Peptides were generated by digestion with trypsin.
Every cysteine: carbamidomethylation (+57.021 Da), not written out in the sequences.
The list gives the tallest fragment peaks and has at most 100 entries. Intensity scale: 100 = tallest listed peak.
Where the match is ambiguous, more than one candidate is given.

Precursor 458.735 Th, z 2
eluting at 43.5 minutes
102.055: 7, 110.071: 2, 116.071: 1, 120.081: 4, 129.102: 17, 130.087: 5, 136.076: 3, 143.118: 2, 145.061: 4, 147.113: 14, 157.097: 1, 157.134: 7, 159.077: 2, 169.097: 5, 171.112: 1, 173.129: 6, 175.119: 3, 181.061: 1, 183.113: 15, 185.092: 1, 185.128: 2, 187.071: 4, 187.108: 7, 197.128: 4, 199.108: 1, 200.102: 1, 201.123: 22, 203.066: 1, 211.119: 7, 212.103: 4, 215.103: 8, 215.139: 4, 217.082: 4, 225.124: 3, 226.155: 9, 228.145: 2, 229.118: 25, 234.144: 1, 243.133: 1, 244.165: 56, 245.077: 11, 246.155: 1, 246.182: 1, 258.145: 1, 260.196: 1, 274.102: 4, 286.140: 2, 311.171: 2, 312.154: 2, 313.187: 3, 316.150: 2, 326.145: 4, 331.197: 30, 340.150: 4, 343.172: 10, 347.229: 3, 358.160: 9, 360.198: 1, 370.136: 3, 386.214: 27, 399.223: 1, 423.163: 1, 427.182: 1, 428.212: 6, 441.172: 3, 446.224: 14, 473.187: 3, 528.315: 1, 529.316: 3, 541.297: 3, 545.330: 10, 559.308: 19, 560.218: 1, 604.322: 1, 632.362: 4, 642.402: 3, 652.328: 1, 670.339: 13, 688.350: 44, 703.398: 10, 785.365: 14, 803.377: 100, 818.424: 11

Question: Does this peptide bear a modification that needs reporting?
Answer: No, none to report.

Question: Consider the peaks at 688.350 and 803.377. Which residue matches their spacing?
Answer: The gap amounts to 115.027; the matching residue is aspartate (D) at residue mass 115.027.

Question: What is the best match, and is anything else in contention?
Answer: IDELDSPK - very strong, 99%

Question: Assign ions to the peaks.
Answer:
immonium E: 102.055
y1-H2O+: 129.102
y1-NH3+: 130.087
y1+: 147.113
internal SP-CO: 157.097
internal SP: 185.092
a2+: 201.123
internal DS: 203.066
y4-NH3++: 215.103
internal EL-CO: 215.139
internal DE-CO: 217.082
internal EL-H2O: 225.124
y2-H2O+: 226.155
b2+: 229.118
internal EL: 243.133
y2+: 244.165
internal DE: 245.077
y3-H2O+: 313.187
internal LDS: 316.150
y3+: 331.197
b3-H2O+: 340.150
b3+: 358.160
y4-H2O+: 428.212
y4+: 446.224
internal DELD: 473.187
y5-H2O+: 541.297
y5+: 559.308
y6-H2O+: 670.339
y6+: 688.350
y7-H2O+: 785.365
y7+: 803.377

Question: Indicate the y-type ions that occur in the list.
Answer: y1, y2, y3, y4, y5, y6 and y7.

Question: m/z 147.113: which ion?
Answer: Ion y1+ is the peak at m/z 147.113: the last residue (K), charge 1+.

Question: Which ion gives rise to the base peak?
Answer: Ion y7+ is the peak at m/z 803.377: the last 7 residues (DELDSPK), charge 1+.